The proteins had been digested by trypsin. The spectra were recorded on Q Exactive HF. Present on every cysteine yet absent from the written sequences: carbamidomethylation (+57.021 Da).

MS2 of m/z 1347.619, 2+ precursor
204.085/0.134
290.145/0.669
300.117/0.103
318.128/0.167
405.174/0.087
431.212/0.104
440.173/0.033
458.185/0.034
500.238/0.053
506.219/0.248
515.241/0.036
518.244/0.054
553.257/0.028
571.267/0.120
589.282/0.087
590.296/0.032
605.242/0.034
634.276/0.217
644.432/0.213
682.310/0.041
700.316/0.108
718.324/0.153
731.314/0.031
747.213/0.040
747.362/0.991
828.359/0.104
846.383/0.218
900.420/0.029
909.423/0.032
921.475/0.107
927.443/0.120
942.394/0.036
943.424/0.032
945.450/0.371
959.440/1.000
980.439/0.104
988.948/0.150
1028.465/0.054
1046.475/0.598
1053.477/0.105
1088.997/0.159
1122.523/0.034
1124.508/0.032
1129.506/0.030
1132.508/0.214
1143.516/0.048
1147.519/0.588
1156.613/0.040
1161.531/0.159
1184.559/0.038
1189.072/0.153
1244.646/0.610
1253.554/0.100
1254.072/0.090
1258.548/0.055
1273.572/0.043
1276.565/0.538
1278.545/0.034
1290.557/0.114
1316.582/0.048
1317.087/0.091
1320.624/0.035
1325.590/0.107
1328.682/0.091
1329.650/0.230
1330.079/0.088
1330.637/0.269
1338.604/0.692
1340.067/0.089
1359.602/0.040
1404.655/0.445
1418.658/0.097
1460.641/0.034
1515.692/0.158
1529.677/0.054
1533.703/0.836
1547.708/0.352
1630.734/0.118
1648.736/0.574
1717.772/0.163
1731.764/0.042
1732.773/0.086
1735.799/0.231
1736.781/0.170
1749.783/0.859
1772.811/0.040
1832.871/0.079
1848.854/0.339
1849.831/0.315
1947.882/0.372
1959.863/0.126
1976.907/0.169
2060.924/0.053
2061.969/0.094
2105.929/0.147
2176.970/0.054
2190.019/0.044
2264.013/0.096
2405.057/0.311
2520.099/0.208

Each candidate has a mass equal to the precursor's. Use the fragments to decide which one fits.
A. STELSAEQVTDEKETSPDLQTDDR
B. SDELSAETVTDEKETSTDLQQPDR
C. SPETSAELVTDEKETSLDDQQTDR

A, that is, STELSAEQVTDEKETSPDLQTDDR. Matched fragment ions of the b and y series: 40 for A, 4 for B and 5 for C.

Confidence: secure
Annotation:
- 290.145: y2+
- 300.117: b3-H2O+
- 318.128: b3+
- 405.174: y3+
- 431.212: b4+
- 500.238: b5-H2O+
- 506.219: y4+
- 518.244: b5+
- 571.267: b6-H2O+
- 589.282: b6+
- 634.276: y5+
- 700.316: b7-H2O+
- 718.324: b7+
- 747.362: y6+
- 828.359: b8-H2O+
- 846.383: b8+
- 927.443: b9-H2O+
- 945.450: b9+
- 959.440: y8+
- 980.439: y17-NH3++
- 988.948: y17++
- 1028.465: y9-H2O+
- 1046.475: y9+
- 1053.477: y18++
- 1088.997: y19++
- 1129.506: y10-H2O+
- 1132.508: y20++
- 1143.516: b11-H2O+
- 1147.519: y10+
- 1161.531: b11+
- 1189.072: y21++
- 1253.554: y22++
- 1258.548: y11-H2O+
- 1276.565: y11+
- 1290.557: b12+
- 1338.604: precursor-H2O++
- 1404.655: y12+
- 1418.658: b13+
- 1515.692: y13-H2O+
- 1529.677: b14-H2O+
- 1533.703: y13+
- 1547.708: b14+
- 1630.734: b15-H2O+
- 1648.736: b15+
- 1717.772: b16-H2O+
- 1731.764: y15-H2O+
- 1732.773: y15-NH3+
- 1735.799: b16+
- 1749.783: y15+
- 1848.854: y16+
- 1947.882: b18+
- 1959.863: y17-NH3+
- 1976.907: y17+
- 2060.924: b19+
- 2105.929: y18+
- 2176.970: y19+
- 2264.013: y20+
- 2405.057: b22+
- 2520.099: b23+